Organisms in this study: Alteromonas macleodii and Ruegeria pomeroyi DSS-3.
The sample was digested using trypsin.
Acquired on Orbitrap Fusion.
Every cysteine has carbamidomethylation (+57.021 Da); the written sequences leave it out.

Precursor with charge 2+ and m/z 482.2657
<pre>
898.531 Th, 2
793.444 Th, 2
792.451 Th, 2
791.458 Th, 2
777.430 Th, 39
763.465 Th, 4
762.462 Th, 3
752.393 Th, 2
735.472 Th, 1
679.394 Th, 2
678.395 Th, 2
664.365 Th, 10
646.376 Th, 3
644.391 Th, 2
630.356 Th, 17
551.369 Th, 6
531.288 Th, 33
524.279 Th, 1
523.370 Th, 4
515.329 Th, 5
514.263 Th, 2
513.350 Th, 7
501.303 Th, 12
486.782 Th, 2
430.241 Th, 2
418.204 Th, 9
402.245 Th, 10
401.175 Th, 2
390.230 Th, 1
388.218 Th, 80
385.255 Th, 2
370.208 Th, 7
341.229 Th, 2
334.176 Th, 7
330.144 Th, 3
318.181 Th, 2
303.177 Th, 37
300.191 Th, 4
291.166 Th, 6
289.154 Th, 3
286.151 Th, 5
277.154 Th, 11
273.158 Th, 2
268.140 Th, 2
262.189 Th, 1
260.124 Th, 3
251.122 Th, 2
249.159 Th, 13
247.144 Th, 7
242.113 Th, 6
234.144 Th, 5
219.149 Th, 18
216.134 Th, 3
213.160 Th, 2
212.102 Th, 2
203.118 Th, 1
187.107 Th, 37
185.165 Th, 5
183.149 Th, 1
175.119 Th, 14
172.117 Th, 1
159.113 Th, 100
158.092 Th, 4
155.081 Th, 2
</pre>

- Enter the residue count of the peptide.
  9 residues long.

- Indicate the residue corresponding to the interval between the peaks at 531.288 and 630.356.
  Measured gap 99.068 versus residue mass 99.068: a match to valine (V).

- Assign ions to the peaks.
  [(175.119, "y1"), (303.177, "y3"), (418.204, "y4"), (531.288, "y5"), (630.356, "y6"), (777.430, "y7"), (187.107, "b2"), (334.176, "b3"), (158.092, "y1-NH3"), (286.151, "y3-NH3"), (401.175, "y4-NH3"), (514.263, "y5-NH3"), (430.241, "y8-NH3^2"), (159.113, "a2"), (185.165, "VI-CO internal"), (213.160, "VI internal"), (219.149, "VF-CO internal"), (247.144, "VF internal")]

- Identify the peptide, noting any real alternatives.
  SVFVIDGAR
Estimated confidence: 0.99
Could also be: -
Probably mixed in: SVLYIPGSK/2 at m/z 482.28, with y2 234.144, y3 291.166, b3 300.191, y4 388.218, y5 501.303, y6 664.365